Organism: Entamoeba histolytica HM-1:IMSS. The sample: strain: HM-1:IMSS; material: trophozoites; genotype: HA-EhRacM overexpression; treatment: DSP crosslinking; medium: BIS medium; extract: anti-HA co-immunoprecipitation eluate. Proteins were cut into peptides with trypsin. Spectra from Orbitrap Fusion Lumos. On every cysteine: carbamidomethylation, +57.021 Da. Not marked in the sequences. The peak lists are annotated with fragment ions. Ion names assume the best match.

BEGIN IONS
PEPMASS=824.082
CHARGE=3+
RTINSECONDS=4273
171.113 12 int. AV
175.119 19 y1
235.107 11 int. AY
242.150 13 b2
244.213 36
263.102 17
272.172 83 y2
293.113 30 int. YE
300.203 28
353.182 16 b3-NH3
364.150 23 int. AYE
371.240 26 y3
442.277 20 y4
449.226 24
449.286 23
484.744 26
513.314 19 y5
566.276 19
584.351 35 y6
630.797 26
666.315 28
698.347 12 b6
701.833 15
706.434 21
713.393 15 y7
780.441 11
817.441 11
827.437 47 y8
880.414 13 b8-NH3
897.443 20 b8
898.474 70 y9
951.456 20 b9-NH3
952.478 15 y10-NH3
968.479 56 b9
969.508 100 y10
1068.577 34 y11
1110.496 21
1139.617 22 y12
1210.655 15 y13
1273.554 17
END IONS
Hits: {"QLQAEQQAAYEAAVAANEAAAVPR": "99%"}
Modifications: none
Formula: C105H168N32O37
Calculated mass: 2469.2248 Da
Explained intensity: 70%
Bonds covered: 17 of 23
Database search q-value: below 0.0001
Protein match: Filopodin, putative (EHI_167130, C4LYB3)
Position in protein: 1187-1210
Taxon: Entamoeba histolytica
Residues the ladder does not order: Q1-L2, Q3-Q6, Q7-A8, Y10-E11